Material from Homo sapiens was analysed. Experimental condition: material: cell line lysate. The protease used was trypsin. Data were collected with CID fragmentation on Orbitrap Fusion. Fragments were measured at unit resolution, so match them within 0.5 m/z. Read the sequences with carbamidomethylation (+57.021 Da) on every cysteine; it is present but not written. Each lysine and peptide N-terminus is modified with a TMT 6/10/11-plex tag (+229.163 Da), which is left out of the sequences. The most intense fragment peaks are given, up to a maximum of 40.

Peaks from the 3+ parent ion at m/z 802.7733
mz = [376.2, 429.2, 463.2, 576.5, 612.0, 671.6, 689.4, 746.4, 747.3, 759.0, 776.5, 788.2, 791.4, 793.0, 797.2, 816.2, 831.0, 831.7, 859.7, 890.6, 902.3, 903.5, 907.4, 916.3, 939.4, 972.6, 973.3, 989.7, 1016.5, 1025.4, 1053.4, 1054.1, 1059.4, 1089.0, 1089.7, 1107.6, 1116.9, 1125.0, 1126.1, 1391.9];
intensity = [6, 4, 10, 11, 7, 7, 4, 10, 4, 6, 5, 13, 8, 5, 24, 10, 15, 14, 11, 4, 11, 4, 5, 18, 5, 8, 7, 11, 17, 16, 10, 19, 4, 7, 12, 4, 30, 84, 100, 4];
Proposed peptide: unidentified
Precursor neutral mass: 2405.298 Da